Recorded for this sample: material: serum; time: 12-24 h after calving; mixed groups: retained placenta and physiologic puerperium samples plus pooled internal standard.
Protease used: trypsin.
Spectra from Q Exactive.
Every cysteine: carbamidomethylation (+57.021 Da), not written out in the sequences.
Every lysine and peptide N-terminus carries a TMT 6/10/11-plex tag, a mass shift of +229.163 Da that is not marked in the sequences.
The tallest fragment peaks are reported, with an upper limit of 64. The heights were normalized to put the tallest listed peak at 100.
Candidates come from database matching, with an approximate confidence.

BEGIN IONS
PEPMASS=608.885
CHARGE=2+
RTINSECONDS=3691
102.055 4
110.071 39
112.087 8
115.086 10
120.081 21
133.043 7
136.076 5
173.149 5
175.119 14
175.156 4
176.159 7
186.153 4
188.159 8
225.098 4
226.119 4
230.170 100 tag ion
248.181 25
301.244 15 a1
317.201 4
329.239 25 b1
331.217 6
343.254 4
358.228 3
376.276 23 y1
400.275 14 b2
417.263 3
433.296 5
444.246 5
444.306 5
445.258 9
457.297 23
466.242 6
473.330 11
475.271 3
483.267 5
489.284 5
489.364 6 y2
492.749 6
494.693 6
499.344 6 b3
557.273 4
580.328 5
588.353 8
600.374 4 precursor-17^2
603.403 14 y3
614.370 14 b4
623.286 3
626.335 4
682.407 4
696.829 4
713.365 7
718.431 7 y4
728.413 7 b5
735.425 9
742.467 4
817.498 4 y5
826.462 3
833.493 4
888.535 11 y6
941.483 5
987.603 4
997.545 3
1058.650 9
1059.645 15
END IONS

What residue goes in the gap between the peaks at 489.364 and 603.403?
Delta = 114.039; match: asparagine (N) (residue mass 114.043).

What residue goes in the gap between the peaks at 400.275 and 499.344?
They sit 99.069 apart, and that matches valine (V) (residue mass 99.068).

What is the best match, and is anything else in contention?
VAVDNIK
Chance of being right: 0.99

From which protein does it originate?
Complement C2 (C2, Q3SYW2), residues 388 to 394.

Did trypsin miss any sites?
Count: 0.

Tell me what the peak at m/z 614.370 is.
The ion b4 accounts for m/z 614.370: the first 4 residues (VAVD), charge 1+.

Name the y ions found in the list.
y1, y2, y3, y4, y5 and y6.